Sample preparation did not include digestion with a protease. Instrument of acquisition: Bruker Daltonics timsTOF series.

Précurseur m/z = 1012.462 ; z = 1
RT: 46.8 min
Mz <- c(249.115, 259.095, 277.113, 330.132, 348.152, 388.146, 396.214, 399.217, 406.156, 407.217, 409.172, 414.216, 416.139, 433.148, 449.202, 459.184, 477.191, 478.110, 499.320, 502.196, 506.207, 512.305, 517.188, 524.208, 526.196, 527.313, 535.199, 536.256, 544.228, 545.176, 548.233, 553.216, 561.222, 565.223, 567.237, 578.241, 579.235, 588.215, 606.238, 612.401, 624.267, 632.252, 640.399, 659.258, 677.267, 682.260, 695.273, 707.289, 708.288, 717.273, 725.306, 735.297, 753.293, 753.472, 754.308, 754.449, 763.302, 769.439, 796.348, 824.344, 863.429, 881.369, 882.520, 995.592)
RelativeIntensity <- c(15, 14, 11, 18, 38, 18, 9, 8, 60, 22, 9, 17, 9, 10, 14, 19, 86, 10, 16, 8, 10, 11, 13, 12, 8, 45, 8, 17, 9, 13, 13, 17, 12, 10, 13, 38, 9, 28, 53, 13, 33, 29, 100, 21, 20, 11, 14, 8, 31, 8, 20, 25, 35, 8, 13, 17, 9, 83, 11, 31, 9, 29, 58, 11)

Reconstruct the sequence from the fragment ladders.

At charge 1+, a precursor m/z of 1012.462 gives a neutral mass of 1011.455 Da.

b ions read from the N-terminal end; the starting point is a proton (1.007):
b 348.152: +347.145 = a gap (residues unknown)
b 477.191: +129.039 = E
b 606.238: +129.047 = E
b 753.293: +147.055 = F
b 824.344: +71.051 = A
b 881.369: +57.025 = G
What is left from the last b ion to MH+ less water: 113.08 = L/I

Putting the steps together: {347.145}EEFAGL. This is not a full sequence. Mass does not tell L from I, so L stands for either.

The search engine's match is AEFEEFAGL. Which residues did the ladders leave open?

AEF weighs 347.148, for the gap of 347.145.
Peptide mass: 1011.455 Da (calculated).

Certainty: firm, 99%
Annotated peaks: b3 at 348.152; internal-EFE-H2O at 388.146; internal-EFE at 406.156; y4 at 407.217; a4 at 449.202; b4-H2O at 459.184; b4 at 477.191; internal-EFEE at 535.199; y5 at 536.256; internal-FEEF at 553.216; a5 at 578.241; a5 isotope at 579.235; b5-H2O at 588.215; b5 at 606.238; a6 at 725.306; b6-H2O at 735.297; b6 at 753.293; b6 isotope at 754.308; a7 at 796.348; b7 at 824.344; b8 at 881.369